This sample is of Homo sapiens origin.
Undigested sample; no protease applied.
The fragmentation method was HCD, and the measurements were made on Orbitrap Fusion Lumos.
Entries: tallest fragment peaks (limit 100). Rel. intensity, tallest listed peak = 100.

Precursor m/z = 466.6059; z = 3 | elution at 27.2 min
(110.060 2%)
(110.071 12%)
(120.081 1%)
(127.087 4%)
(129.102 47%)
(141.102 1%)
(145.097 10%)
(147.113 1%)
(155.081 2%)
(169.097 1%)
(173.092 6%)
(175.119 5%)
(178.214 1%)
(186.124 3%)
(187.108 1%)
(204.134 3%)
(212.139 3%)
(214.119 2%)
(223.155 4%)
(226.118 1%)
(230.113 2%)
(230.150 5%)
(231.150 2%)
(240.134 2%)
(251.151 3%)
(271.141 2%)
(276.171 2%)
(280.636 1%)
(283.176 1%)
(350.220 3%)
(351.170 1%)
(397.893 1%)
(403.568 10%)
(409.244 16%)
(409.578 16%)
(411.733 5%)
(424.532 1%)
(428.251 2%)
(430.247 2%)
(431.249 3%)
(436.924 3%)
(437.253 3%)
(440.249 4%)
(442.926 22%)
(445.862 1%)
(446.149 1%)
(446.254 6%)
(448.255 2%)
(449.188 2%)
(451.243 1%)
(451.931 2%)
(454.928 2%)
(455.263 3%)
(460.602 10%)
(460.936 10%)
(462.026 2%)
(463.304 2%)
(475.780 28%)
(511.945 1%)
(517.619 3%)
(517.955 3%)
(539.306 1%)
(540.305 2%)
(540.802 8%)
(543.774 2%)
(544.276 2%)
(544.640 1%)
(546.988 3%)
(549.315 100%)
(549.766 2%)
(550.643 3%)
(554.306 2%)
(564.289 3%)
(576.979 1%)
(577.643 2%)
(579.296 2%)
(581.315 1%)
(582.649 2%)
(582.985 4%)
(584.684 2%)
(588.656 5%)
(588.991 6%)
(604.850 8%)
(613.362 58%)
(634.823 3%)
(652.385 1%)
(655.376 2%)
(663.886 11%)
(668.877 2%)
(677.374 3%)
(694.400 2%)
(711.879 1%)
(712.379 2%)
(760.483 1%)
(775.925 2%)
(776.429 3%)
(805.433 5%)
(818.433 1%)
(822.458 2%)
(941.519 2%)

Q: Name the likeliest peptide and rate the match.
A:
- ATKFKQLYRSR: confident, 99%

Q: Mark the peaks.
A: 120.081 imm(F), 145.097 a2+, 155.081 b2-H2O+, 173.092 b2+, 175.119 y1+, 212.139 internal-TK-H2O, 230.150 internal-TK, 276.171 internal-KF, 283.176 b3-H2O+, 409.244 y9+++, 409.578 y9+++ iso1, 411.733 y6++, 430.247 b4-H2O+, 442.926 y10+++, 448.255 b4+, 460.602 parent-H2O+++, 460.936 parent-H2O+++ iso1, 475.780 y7++, 540.305 y8-H2O++, 540.802 y8-NH3++, 549.315 y8++, 564.289 y4-NH3+, 581.315 y4+, 604.850 y9-NH3++, 613.362 y9++, 655.376 y10-NH3++, 663.886 y10++, 677.374 y5-NH3+, 694.400 y5+, 805.433 y6-NH3+, 822.458 y6+